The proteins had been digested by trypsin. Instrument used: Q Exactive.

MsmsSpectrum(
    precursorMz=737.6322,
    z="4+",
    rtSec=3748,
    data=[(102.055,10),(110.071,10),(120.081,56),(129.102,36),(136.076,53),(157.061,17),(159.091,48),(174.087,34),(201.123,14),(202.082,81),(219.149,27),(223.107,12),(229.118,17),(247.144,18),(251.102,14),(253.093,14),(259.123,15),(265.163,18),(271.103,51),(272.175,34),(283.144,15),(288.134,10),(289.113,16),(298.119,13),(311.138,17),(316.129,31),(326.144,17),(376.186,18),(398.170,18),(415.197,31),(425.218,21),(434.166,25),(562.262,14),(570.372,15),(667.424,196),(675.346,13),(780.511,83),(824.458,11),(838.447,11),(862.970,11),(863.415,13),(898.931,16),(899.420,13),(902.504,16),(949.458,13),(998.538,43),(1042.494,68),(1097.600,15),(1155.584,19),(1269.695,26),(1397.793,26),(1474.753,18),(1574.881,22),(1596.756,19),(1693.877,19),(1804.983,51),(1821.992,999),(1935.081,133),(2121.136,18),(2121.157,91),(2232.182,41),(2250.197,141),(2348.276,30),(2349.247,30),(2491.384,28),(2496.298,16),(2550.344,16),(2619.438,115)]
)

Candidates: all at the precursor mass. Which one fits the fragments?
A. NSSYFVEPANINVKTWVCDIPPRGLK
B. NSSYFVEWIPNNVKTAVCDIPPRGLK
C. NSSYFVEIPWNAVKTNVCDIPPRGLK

B, i.e. NSSYFVEWIPNNVKTAVCDIPPRGLK. Tally of matched b and y ions: 11 for A, 16 for B and 12 for C.

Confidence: 0.99
Peak annotations:
| m/z | ion |
|---|---|
| 102.06 | E immonium |
| 120.08 | F immonium |
| 129.10 | y1-H2O |
| 136.08 | Y immonium |
| 159.09 | W immonium |
| 174.09 | a2 |
| 201.12 | int(VE-CO) |
| 202.08 | b2 |
| 219.15 | int(FV-CO) |
| 223.11 | int(SY-CO) |
| 229.12 | int(VE) |
| 247.14 | int(FV) |
| 251.10 | int(SY) |
| 271.10 | b3-H2O |
| 283.14 | int(YF-CO) |
| 288.13 | int(EW-CO) |
| 289.11 | b3 |
| 298.12 | int(EW-H2O) |
| 311.14 | int(YF) |
| 316.13 | int(EW) |
| 326.14 | int(PNN) |
| 376.19 | int(FVE) |
| 398.17 | int(SYF) |
| 415.20 | int(VEW) |
| 434.17 | b4-H2O |
| 562.26 | int(FVEW) |
| 570.37 | y5 |
| 667.42 | y6 |
| 780.51 | y7 |
| 862.97 | y16^2 |
| 902.50 | y17-H2O^2 |
| 998.54 | y9 |
| 1097.60 | y10 |
| 1269.70 | y12 |
| 1397.79 | y13 |
| 1804.98 | y17-NH3 |
| 1821.99 | y17 |
| 1935.08 | y18 |
| 2121.16 | y19 |
| 2232.18 | y20-H2O |
| 2250.20 | y20 |
| 2349.25 | y21 |
| 2496.30 | y22 |